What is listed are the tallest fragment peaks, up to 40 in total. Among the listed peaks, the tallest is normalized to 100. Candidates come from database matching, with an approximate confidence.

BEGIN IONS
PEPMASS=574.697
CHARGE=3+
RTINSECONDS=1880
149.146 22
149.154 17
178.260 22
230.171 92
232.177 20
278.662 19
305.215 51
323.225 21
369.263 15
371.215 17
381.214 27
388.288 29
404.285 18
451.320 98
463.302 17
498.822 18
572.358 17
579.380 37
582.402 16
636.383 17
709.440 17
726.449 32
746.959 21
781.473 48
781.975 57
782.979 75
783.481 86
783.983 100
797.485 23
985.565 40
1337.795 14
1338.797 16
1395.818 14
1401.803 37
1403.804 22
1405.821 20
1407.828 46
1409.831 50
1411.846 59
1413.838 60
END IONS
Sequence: [TMTpro]-K[TMTpro]STAFQK[TMTpro]
Estimated probability: 99%
Mods: a TMTpro tag on the N-terminus, a TMTpro tag on K1 and a TMTpro tag on K7
Bonds covered: 5 of 6
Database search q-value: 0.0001
Source protein: Myosin-binding protein C, cardiac-type (Mybpc3, O70468)
Precursor neutral mass: 1721.069 Da
Stretches of unproven order: S2-T3
Fragment ions:
mz,ion
451.320,y1
305.215,tag ion
985.565,y6
579.380,y2
726.449,y3
797.485,y4
498.822,b4^2
636.383,b6^2
572.358,b5^2
463.302,b3^2
369.263,b1^2

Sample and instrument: Organism(s): Mus musculus. Conditions of this sample: material: heart. Enzyme used for proteolysis: trypsin. Instrument: Orbitrap Fusion Lumos (fragmentation by HCD).